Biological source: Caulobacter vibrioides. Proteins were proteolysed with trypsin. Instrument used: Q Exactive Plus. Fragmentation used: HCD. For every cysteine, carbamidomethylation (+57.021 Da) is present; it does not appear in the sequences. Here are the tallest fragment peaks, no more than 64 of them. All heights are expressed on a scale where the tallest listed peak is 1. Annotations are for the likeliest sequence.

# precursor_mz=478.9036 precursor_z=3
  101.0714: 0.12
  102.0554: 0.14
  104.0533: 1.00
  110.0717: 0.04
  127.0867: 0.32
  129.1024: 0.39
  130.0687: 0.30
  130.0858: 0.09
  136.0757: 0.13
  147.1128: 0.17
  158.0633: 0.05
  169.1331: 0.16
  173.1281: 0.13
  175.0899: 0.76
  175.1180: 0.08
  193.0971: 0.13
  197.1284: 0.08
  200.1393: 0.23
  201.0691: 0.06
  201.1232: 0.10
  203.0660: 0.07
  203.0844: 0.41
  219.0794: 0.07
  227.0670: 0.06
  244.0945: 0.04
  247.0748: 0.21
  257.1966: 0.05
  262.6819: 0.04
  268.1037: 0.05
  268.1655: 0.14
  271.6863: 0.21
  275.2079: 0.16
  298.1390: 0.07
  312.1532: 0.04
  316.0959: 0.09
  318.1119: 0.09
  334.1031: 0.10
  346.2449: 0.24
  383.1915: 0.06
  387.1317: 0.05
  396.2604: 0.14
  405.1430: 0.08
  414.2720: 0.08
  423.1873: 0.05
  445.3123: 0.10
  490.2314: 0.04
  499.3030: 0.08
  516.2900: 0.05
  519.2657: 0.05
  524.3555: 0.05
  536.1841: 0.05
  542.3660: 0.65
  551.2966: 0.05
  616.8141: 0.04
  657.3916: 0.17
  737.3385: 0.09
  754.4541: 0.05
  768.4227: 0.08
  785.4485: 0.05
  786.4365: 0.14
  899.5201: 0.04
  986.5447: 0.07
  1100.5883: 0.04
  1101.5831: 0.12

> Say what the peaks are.
104.0533 imm(M), 129.1024 y1-H2O, 130.0858 y1-NH3, 147.1128 y1, 169.1331 int(PV-CO), 173.1281 int(SL-CO), 175.0899 a2, 197.1284 int(PV), 200.1393 int(AK), 201.1232 int(SL), 203.0660 int(DS), 203.0844 b2, 219.0794 int(MD-CO), 247.0748 int(MD), 257.1966 y2-H2O, 268.1655 int(PVA), 271.6863 y5²⁺, 275.2079 y2, 312.1532 int(DPV), 318.1119 int(AMD), 346.2449 y3, 383.1915 int(DPVA), 396.2604 int(PVAK), 405.1430 int(AMDS), 445.3123 y4, 536.1841 b5, 542.3660 y5, 551.2966 y10²⁺, 616.8141 y11²⁺, 657.3916 y6, 768.4227 y7-H2O, 786.4365 y7, 899.5201 y8, 986.5447 y9, 1101.5831 y10

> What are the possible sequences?
#1 MAMDSLQ[Deamidated]DPVAKK: 99%